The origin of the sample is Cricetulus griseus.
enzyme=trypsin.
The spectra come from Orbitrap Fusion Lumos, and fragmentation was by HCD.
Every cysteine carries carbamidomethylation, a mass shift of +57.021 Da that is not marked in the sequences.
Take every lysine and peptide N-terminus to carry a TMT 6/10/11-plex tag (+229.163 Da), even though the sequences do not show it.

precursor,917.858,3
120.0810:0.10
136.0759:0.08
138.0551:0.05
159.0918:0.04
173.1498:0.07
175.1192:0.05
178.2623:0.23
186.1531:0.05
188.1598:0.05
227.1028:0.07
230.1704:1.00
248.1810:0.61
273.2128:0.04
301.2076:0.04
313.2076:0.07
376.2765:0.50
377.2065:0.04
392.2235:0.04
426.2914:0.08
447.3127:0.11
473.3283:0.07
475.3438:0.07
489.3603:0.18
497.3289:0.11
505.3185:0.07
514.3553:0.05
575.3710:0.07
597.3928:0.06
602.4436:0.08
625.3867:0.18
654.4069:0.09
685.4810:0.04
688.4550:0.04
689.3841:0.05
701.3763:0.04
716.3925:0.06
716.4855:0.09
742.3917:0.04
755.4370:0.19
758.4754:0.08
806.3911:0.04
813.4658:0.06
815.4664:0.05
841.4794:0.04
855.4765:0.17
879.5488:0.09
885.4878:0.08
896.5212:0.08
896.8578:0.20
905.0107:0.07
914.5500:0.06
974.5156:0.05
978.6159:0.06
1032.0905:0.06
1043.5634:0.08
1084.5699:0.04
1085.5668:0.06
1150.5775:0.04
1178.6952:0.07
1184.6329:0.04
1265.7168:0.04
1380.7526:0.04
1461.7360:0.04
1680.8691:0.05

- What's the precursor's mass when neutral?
  Evaluating 3 × (m/z − 1.00728) gives 2750.552 Da.

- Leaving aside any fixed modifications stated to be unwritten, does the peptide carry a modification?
  Yes; oxidation on M1.

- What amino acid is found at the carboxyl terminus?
  The residue is lysine (K).

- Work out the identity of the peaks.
  136.0759 Y immonium, 230.1704 whole tag, 376.2765 y1, 377.2065 b1, 426.2914 b2-CH4SO, 489.3603 y2, 497.3289 b3-CH4SO, 602.4436 y3, 625.3867 b4-CH4SO, 689.3841 b4, 716.4855 y4, 879.5488 y5, 885.4878 int PLKDSD, 896.5212 prec-CH4SO(3+), 896.8578 prec-CH4SO(3+) iso1, 978.6159 y6, 1032.0905 y14(2+), 1178.6952 y8, 1380.7526 y10

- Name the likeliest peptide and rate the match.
  M(+15.99)LAQPLKDSDAEVYNIIK
Confidence: 99%
Alternatives: none in contention

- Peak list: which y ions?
  y1, y2, y3, y4, y5, y6, y8, y10 and y14.